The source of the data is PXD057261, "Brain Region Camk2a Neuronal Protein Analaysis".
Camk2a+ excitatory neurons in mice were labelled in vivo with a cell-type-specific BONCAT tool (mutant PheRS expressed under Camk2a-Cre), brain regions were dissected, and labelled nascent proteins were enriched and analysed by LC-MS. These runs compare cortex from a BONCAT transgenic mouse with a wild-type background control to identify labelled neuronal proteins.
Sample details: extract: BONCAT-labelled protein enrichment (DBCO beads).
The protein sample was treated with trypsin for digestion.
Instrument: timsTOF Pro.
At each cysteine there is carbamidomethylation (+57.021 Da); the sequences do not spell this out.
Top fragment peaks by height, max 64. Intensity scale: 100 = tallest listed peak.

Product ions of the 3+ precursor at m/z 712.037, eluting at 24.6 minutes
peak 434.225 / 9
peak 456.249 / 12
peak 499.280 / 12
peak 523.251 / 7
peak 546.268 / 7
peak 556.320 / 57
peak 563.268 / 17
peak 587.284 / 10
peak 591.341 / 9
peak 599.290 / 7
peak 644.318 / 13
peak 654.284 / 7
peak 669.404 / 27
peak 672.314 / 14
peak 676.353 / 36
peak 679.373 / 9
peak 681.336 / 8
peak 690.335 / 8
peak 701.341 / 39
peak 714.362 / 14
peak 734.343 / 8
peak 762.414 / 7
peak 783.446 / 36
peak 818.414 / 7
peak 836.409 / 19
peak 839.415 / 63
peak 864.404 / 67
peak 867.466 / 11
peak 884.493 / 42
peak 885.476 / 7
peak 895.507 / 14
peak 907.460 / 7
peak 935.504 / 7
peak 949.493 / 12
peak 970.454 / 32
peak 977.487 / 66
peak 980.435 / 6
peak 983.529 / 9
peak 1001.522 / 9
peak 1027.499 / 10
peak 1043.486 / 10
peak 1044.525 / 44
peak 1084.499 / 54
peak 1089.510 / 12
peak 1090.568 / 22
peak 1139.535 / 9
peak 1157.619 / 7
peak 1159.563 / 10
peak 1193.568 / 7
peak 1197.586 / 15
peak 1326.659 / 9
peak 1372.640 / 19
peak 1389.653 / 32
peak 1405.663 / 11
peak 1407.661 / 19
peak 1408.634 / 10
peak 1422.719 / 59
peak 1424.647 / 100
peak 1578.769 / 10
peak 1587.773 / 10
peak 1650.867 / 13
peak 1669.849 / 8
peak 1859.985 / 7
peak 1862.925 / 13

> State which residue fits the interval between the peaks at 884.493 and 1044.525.
The interval measures 160.032 and matches cysteine (C) with carbamidomethylation, residue mass 160.031.

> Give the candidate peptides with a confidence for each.
RDVLCGYLLCTNIGNIPR
Certainty: 99%

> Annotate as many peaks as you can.
y5 at 556.32 | y6 at 669.40 | y7 at 783.45 | y8 at 884.49 | y9 at 1044.53 | y10 at 1157.62 | b5 at 644.32 | b6 at 701.34 | b7 at 864.40 | b8 at 977.49 | b9 at 1090.57 | b13 at 1578.77 | b16 at 1862.93 | y8-NH3 at 867.47 | y9-NH3 at 1027.50 | a7 at 836.41 | a8 at 949.49

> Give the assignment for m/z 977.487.
The ion observed at m/z 977.487 is b8. It represents the first 8 residues (RDVLCGYL), charge 1+.